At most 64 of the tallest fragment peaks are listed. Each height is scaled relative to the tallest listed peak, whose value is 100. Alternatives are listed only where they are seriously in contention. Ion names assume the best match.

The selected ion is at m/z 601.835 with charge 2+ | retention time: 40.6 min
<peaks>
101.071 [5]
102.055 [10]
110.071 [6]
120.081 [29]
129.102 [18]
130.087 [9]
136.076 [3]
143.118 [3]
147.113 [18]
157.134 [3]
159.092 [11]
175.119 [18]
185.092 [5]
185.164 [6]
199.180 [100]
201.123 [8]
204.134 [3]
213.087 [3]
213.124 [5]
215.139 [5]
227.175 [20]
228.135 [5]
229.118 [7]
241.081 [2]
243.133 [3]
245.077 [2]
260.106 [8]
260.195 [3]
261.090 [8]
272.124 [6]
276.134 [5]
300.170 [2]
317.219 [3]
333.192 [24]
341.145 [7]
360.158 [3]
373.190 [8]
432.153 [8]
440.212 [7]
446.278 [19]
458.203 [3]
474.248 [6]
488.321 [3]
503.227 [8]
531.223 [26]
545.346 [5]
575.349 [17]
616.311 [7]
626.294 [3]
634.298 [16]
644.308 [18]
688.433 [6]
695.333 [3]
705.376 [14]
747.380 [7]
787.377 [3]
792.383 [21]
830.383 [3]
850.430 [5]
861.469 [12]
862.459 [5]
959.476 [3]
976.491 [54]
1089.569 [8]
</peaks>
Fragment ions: 147.113 (y1); 333.192 (y2); 446.278 (y3); 545.346 (y4); 705.376 (y5); 861.469 (y7); 976.491 (y8); 1089.569 (y9); 227.175 (b2); 129.102 (y1-H2O); 130.087 (y1-NH3); 959.476 (y8-NH3); 199.180 (a2); 201.123 (int(LN[Deamidated]-CO)); 229.118 (int(LN[Deamidated])); 260.106 (int(VC[Carbamidomethyl])); 272.124 (int(N[Deamidated]GV)); 300.170 (int(IW)); 373.190 (int(C[Carbamidomethyl]VI)); 432.153 (int(N[Deamidated]GVC[Carbamidomethyl])); 159.092 (imm W)
Best hit: ILN[Deamidated]GVC[Carbamidomethyl]VIWK (high, 99%)
Mods: deamidation on N3 and carbamidomethylation on C6
Backbone bonds with an ion: 8 of 9
From protein: Core-binding factor subunit beta (CBFB, Q13951)
Position in protein: 102-111
Protein's organism: Homo sapiens
Precursor neutral mass: 1201.655 Da

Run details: Sample species: Homo sapiens. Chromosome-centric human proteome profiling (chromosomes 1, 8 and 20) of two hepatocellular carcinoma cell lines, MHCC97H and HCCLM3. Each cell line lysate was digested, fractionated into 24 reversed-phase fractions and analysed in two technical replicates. The fragmentation method was HCD.